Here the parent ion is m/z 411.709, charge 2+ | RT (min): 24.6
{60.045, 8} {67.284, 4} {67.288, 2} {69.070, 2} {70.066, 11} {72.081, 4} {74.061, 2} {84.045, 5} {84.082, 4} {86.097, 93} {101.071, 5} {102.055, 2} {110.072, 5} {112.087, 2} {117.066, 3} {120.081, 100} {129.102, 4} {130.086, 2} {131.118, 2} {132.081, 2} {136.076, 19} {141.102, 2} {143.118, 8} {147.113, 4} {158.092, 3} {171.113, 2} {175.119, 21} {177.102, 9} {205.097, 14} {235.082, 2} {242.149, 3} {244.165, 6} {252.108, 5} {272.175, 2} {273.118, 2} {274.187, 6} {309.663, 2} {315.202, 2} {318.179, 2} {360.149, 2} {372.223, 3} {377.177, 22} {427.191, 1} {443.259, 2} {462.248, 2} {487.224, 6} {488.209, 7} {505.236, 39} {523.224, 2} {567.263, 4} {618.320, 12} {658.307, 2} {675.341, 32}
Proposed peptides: {"FGIQSDR": "firm"}
Modifications: none
Formula: C35H55N11O12
Theoretical neutral mass: 821.4032 Da
Intensity explained: 78%
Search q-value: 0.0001
Observed mass: 821.403 Da
Order not shown by the fragments: S5-D6
Assigned peaks:
60.045 immonium S
84.045 immonium Q-NH3
86.097 immonium L/I
101.071 immonium Q
112.087 immonium R-NH3
120.081 immonium F
143.118 internal-GI-CO
158.092 y1-NH3
171.113 internal-GI
175.119 y1
177.102 a2
205.097 b2
242.149 internal-IQ
273.118 y2-NH3
309.663 y5²⁺
318.179 b3
360.149 y3-NH3
377.177 y3
487.224 y4-H2O
488.209 y4-NH3
505.236 y4
618.320 y5
675.341 y6

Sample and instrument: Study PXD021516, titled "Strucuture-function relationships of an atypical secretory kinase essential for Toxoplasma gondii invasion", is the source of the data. The sample comes from Toxoplasma gondii GT1. Enzyme used for proteolysis: trypsin. Acquisition was done on Q Exactive Plus.